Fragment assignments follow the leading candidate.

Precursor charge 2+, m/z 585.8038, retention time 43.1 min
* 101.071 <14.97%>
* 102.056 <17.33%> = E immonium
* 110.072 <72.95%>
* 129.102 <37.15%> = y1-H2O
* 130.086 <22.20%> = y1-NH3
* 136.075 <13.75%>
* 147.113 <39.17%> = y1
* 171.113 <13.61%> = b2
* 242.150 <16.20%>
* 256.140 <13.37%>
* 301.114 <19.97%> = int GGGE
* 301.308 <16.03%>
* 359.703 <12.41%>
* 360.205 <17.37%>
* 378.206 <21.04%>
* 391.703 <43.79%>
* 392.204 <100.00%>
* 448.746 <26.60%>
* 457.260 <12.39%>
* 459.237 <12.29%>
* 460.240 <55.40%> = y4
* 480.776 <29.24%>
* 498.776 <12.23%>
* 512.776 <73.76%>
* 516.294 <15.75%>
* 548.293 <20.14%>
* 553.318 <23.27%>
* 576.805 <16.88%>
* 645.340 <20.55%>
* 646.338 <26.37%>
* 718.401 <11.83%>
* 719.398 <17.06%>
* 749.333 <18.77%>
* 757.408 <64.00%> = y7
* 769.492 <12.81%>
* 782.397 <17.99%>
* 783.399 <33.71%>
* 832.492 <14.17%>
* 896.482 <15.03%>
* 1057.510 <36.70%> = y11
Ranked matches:
1. IGGGEPSLPSEK (confidence 0.90)
Modifications: none; Elemental formula: C50H83N13O19; Source protein: Contactin-3 (Cntn3, Q07409); Location: 681-692; Measured neutral mass: 1169.593 Da; Order not shown by the fragments: G3-E5, P6-L8, P9-E11

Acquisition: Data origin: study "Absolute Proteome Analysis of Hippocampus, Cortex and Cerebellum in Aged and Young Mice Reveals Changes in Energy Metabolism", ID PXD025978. The sample originates from Mus musculus. Sample conditions: strain: C57BL/10J; extract: SDS lysate, MED FASP LysC and trypsin digest. Enzyme used for proteolysis: trypsin. Which instrument and fragmentation? Q Exactive HF and HCD.